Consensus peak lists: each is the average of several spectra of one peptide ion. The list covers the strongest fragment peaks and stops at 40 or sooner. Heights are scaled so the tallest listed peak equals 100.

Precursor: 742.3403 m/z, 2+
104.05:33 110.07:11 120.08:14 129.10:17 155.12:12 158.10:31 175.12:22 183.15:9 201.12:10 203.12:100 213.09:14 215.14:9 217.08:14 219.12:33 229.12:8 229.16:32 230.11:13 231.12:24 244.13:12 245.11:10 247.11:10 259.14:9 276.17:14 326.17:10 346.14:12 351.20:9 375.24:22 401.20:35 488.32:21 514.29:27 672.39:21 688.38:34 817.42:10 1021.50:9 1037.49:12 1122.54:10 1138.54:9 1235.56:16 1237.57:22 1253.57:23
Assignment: MVDTSDEW(+31.99)IVTR
ID confidence: 99%
Runners-up: n/a
Modifications: dioxidation on W8 | Molecular formula: C62H98N16O24S | Calculated mass: 1482.6661 Da | Matched intensity: 50% | Backbone bonds with an ion: 7 of 11 | Taxon: Escherichia coli
Assignments:
104.05 33 imm(M)
110.07 11 ?
120.08 14 ?
129.10 17 ?
155.12 12 ?
158.10 31 ?
175.12 22 y1
183.15 9 ?
201.12 10 int. VT
203.12 100 a2
213.09 14 ?
215.14 9 ?
217.08 14 int. DT
219.12 33 ?
229.12 8 ?
229.16 32 ?
230.11 13 ?
231.12 24 b2
244.13 12 ?
245.11 10 ?
247.11 10 ?
259.14 9 y2-17
276.17 14 y2
326.17 10 ?
346.14 12 b3
351.20 9 ?
375.24 22 y3
401.20 35 ?
488.32 21 y4
514.29 27 ?
672.39 21 ?
688.38 34 y5-18
817.42 10 y6-18
1021.50 9 ?
1037.49 12 y8
1122.54 10 ?
1138.54 9 y9
1235.56 16 y10-18
1237.57 22 ?
1253.57 23 y10

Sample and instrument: The sample analysed here came from Escherichia coli. Which fragmentation method? HCD.